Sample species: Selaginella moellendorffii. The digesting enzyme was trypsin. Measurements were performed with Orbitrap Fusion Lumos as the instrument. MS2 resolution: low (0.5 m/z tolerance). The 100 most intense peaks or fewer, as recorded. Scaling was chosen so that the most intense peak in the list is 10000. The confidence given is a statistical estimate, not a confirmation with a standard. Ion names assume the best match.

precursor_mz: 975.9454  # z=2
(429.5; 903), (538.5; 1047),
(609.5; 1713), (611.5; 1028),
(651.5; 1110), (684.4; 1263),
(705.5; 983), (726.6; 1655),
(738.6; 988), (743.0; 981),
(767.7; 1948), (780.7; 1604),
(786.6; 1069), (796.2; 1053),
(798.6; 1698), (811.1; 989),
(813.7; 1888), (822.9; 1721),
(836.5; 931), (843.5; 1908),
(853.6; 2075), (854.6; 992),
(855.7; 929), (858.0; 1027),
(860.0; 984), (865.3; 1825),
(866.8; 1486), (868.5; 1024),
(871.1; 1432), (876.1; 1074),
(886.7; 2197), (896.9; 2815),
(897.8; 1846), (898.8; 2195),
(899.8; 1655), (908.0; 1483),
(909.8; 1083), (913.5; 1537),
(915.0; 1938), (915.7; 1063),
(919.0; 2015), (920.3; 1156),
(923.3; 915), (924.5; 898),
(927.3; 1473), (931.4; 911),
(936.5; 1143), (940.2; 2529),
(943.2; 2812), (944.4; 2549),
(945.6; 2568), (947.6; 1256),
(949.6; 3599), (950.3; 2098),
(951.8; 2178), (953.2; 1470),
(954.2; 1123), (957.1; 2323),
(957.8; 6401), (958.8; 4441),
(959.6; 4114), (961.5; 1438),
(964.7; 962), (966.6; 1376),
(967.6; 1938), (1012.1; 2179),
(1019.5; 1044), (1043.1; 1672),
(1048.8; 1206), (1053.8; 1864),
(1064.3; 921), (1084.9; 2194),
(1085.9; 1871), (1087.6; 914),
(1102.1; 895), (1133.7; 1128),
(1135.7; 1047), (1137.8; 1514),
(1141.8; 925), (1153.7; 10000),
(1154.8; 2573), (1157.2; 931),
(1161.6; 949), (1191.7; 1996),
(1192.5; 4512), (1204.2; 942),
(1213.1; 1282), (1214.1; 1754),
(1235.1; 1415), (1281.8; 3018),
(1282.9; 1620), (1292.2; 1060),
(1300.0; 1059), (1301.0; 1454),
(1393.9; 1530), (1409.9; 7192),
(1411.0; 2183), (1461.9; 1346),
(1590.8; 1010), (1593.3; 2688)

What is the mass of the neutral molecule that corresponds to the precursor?
Neutral mass: 1949.876 Da; formula: (m/z − 1.00728) × 2.

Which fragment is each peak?
538.5 is y4 | 609.5 is y5 +A | 738.6 is y6 +E | 853.6 is y7 +D | 1153.7 is y9 +WN | 1281.8 is y10 +Q | 1409.9 is y11 +Q | 429.5 is b4 | 798.6 is b7 +IQQ | 836.5 is y7-NH3 | 854.6 is y7 iso1 | 1154.8 is y9 iso1 | 1282.9 is y10 iso1 | 1411.0 is y11 iso1

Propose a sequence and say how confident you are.
EALDIQQWNDEAYEAR
Match probability: 0.99
Next best: n/a

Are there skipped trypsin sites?
No.

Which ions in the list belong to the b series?
b4 and b7.

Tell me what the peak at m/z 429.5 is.
m/z 429.5 is due to b4, that is, the first 4 residues (EALD), charge 1+.

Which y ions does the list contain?
y4, y5, y6, y7, y9, y10 and y11.